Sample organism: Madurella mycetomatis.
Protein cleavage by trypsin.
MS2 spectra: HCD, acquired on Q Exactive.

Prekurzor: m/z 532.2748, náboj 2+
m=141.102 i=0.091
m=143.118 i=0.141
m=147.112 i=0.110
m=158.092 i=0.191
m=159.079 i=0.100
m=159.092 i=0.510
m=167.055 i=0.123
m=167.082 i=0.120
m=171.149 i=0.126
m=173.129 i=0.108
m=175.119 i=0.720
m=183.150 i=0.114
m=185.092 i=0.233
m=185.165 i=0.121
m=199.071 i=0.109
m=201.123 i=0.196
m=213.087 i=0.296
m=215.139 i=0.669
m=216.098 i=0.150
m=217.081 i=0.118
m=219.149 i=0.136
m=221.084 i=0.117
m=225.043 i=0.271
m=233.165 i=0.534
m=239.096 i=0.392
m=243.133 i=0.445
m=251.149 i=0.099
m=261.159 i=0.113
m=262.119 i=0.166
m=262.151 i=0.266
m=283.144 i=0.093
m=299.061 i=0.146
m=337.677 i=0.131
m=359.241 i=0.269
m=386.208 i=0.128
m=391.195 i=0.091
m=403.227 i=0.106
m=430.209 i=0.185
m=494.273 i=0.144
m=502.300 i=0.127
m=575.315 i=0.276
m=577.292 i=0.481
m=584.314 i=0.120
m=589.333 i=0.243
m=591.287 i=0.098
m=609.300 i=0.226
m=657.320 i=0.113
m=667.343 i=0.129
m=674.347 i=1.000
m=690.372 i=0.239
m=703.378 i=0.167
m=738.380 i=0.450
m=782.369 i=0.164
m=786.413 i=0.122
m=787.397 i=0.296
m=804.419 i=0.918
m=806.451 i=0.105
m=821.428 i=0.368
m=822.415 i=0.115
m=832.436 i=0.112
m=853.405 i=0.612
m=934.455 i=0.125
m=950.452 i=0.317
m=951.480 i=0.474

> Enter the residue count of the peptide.
Length: 9 residues.

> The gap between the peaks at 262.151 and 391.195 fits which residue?
The gap comes to 129.044. The residue that fits is glutamate (E), residue mass 129.043.

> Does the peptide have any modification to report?
No.

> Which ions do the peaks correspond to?
175.12,y1
262.15,y2
391.20,y3
577.29,y5
674.35,y6
337.68,y6 2+
950.45,y8
243.13,b2
158.09,y1-NH3
657.32,y6-NH3
215.14,a2

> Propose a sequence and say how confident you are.
IEFPSVESR
Probability correct: 0.99

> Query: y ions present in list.
y1, y2, y3, y5, y6 and y8.